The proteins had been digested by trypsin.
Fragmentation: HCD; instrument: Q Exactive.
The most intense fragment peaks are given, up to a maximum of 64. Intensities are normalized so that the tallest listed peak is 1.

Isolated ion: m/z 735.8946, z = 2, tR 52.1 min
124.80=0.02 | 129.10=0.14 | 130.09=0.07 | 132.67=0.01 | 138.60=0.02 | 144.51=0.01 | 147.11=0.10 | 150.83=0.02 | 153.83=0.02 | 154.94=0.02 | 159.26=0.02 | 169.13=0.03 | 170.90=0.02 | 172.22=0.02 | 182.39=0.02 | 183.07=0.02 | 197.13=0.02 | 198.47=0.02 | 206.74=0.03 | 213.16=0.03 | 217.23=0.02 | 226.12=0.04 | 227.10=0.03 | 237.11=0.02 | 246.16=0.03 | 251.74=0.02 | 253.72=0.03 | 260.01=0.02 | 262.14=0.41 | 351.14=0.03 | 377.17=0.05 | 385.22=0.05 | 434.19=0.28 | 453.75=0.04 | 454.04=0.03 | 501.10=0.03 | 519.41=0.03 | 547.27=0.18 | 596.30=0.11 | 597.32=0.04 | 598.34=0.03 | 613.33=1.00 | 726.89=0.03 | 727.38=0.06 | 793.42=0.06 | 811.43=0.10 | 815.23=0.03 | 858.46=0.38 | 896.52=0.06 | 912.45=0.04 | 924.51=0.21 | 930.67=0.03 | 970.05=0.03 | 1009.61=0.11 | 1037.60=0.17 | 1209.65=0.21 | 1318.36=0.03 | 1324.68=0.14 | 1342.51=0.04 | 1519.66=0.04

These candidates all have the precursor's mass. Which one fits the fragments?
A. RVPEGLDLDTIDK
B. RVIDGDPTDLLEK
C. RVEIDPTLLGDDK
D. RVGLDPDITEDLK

Choose C, RVEIDPTLLGDDK. Matching the b and y ions to the spectrum gives 4 for A, 2 for B, 13 for C and 2 for D.

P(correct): 0.99
Annotated peaks:
mz,ion
147.11,y1
262.14,y2
377.17,y3
434.19,y4
547.27,y5
858.46,y8
385.22,b3
613.33,b5
811.43,b7
924.51,b8
1037.60,b9
1209.65,b11
1324.68,b12
129.10,y1-H2O
130.09,y1-NH3
596.30,b5-NH3
793.42,b7-H2O
453.75,b8-H2O++
896.52,a8
1009.61,a9
726.89,precursor-H2O++
727.38,precursor-NH3++
597.32,int. PTLLGD